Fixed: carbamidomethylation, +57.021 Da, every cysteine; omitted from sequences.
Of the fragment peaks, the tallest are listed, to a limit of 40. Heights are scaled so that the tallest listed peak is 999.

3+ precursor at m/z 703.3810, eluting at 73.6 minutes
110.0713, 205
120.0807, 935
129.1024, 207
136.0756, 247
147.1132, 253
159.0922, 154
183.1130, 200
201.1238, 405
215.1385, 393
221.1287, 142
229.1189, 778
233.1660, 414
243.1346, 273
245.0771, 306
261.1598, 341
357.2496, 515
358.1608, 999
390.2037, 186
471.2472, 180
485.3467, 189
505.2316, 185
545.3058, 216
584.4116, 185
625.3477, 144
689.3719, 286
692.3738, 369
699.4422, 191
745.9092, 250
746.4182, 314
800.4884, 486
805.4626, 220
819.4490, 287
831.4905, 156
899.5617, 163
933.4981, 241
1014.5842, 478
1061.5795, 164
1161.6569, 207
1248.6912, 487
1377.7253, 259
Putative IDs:
1. LDELFLESFDVTDVKPLK	strong, 90%
Modifications: none
Chemical formula: C98H154N20O31
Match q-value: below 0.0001
Order taken from the database: L1-D2, P16-L17
Peak labels: imm F (120.0807); y1-H2O (129.1024); y1 (147.1132); a2 (201.1238); internal EL-CO (215.1385); b2 (229.1189); internal LF-CO (233.1660); internal EL (243.1346); internal DE (245.0771); internal LF (261.1598); y3 (357.2496); b3 (358.1608); internal ELF (390.2037); b4 (471.2472); y4 (485.3467); internal DELF (505.2316); y5 (584.4116); y12 2+ (689.3719); y6 (699.4422); y13 2+ (745.9092); y7 (800.4884); y14 2+ (819.4490); y8 (899.5617); y9 (1014.5842); y10 (1161.6569); y11 (1248.6912); y12 (1377.7253)

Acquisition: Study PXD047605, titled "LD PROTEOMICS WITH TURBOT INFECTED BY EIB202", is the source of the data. Sampled organism(s): Scophthalmus maximus. Proteolysis: trypsin. For these measurements the instrument was Q Exactive HF and fragmentation was done by HCD.